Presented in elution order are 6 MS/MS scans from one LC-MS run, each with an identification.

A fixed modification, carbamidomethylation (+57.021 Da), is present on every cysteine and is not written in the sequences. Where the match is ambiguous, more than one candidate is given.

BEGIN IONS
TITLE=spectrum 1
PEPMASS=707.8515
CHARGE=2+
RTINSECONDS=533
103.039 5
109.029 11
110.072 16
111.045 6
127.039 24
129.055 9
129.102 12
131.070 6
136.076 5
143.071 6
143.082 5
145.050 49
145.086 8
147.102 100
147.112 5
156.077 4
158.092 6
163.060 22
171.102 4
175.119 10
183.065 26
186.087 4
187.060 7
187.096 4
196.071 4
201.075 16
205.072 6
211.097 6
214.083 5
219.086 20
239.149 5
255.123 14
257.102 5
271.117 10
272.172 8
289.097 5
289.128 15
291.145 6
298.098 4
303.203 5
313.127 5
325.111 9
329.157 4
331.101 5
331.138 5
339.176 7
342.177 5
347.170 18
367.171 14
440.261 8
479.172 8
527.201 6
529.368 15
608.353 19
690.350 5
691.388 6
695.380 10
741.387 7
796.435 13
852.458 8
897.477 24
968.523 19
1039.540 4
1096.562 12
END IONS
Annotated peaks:
897.477,y9
608.353,y6
968.523,y10
796.435,y8
1096.562,y12
175.119,y1
695.380,y7
440.261,y4
272.172,y2
158.092,y1-NH3
214.083,b3-H2O
1039.540,y11
Candidate: GSSSGAATTSPAPAPR - 0.99

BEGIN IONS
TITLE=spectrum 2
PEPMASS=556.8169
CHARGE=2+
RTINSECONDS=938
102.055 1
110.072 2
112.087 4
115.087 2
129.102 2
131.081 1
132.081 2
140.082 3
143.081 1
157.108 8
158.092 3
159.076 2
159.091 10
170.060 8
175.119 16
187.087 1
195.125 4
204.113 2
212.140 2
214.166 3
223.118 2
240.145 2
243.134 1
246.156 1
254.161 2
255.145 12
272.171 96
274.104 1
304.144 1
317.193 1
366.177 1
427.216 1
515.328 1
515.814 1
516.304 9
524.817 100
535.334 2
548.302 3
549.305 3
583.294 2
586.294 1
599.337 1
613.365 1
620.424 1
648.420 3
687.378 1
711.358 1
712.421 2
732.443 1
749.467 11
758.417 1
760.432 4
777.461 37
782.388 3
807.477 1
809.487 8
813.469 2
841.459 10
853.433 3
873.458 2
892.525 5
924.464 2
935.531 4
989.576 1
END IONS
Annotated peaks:
524.817,precursor-CH4SO++
272.171,y2
777.461,b7-CH4SO
175.119,y1
255.145,y2-NH3
841.459,b7
809.487,y7
157.108,y1-H2O
892.525,y8-CH4SO
112.087,immonium R-NH3
648.420,b6-CH4SO
158.092,y1-NH3
548.302,precursor-NH3++
254.161,y2-H2O
535.334,b5-CH4SO
240.145,b2-CH4SO
813.469,a7
712.421,b6
102.055,immonium E
599.337,b5
613.365,y5
304.144,b2
Candidate: RM[Oxidation]PVVIEPR - 0.99

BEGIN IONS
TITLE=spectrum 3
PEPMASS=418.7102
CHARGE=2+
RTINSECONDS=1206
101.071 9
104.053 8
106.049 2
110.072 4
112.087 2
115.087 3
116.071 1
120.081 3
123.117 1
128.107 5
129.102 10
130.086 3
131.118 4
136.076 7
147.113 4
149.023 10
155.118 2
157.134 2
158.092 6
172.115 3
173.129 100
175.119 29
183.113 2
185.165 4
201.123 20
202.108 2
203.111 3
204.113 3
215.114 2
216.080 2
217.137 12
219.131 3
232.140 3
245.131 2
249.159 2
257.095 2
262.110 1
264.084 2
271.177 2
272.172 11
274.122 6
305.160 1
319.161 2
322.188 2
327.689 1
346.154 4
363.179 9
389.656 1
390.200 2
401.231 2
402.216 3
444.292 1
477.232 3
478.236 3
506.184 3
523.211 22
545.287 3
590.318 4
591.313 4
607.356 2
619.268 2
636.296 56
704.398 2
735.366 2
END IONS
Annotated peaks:
173.129,a2
636.296,y5
175.119,y1
523.211,y4
201.123,b2
363.179,y3
104.053,immonium M
274.122,internal-LC
158.092,y1-NH3
346.154,y3-NH3
232.140,y2
506.184,y4-NH3
112.087,immonium R-NH3
735.366,y6
183.113,b2-H2O
619.268,y5-NH3
215.114,y2-NH3
262.110,y4++
Candidate: TVLCMGR - 0.99
Probable co-eluting peptide: MLLSAGDK (2+), giving y1 147.113, b2 245.131, y3 319.161, y4 390.200, y5 477.232, y6 590.318

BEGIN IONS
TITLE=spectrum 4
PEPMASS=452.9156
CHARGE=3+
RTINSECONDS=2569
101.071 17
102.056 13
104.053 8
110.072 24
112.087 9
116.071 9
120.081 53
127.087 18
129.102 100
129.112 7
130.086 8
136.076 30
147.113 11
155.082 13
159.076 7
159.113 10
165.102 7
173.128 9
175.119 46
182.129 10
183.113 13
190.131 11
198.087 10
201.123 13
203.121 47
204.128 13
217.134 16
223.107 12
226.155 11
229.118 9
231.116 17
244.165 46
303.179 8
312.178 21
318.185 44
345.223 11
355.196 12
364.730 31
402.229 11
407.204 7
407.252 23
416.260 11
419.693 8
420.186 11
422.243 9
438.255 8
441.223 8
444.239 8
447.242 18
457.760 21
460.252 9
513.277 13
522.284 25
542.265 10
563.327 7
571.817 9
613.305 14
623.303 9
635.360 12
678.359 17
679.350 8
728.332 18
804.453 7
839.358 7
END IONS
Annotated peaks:
129.102,y1-H2O
244.165,y2
318.185,b5++
136.076,immonium Y
110.072,immonium H
407.252,b3
127.087,b2-NH3++
447.242,precursor-NH3+++
102.056,immonium E
204.128,b3++
355.196,y3-H2O
635.360,b5
402.229,b7-H2O++
147.113,y1
226.155,y2-H2O
112.087,immonium R-NH3
623.303,y5
130.086,y1-NH3
129.112,a1
Candidate: RIHLDVSYEPK - 0.99
Probable co-eluting peptide: VKPTHALQASAGPFQDATEHR (5+), giving y1 175.119, y2 312.178, y3 441.223, y4 542.265, b5 563.327, y5 613.305, y6 728.332

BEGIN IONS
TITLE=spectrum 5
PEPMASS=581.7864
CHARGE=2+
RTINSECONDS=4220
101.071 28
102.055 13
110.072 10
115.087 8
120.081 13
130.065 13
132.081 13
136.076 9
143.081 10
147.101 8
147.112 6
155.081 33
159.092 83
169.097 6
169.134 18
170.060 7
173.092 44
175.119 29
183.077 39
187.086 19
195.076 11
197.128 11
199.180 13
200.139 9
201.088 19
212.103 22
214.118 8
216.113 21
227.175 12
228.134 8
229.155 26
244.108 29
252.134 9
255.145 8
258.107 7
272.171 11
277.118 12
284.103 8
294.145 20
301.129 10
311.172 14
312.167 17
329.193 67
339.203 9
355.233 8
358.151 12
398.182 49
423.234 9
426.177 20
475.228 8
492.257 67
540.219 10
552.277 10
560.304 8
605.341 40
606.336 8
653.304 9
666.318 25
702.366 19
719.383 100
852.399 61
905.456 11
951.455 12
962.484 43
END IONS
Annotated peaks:
719.383,y6
159.092,immonium W
492.257,y4
329.193,y3
173.092,a2
962.484,y8
605.341,y5
183.077,b2-H2O
155.081,internal-GP
175.119,y1
244.108,internal-GW
216.113,internal-GW-CO
426.177,b4-H2O
201.088,b2
312.167,y3-NH3
102.055,a1
358.151,internal-GWN
272.171,y2
905.456,y7
540.219,b5-H2O
301.129,internal-WN
200.139,internal-NL-CO
136.076,immonium Y
653.304,b6-H2O
475.228,y4-NH3
228.134,internal-NL
255.145,y2-NH3
258.107,b3
Candidate: EAGWNLYGPR - 0.99

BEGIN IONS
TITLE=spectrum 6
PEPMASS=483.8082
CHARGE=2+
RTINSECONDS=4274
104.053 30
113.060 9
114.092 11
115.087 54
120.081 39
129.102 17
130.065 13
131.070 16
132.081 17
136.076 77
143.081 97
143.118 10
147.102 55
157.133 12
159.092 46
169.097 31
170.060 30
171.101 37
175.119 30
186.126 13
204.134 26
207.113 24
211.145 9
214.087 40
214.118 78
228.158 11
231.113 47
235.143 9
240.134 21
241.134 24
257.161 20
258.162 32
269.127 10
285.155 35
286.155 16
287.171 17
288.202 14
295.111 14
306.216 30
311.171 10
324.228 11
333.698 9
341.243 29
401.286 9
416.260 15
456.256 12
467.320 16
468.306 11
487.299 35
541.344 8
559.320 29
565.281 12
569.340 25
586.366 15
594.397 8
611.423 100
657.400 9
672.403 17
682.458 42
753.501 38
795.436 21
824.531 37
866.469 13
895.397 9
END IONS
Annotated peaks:
611.423,y5
143.081,b2
214.118,b3
115.087,a2
682.458,y6
753.501,y7
824.531,y8
285.155,b4
306.216,y5++
175.119,y1
240.134,internal-AAP
257.161,a4
288.202,y2
186.126,a3
324.228,internal-PLL
311.171,internal-AAAP
401.286,y3
594.397,y5-NH3
Candidate: AAAAAPLLLR - 0.99

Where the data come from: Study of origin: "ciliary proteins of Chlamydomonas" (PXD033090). The sample was prepared from Chlamydomonas reinhardtii. The study asks how different transition zone proteins control the protein composition of cilia in Chlamydomonas reinhardtii. Cilia were isolated from wild type and three transition zone mutants (tctn1, cep290, nphp4) and profiled by label-free proteomics. Conditions of this sample: strain: 21gr (CC-1690, mt+); genotype: wild type; material: cilia. Proteins were cut into peptides with trypsin. The instrument was Q Exactive HF, and the fragmentation method was HCD.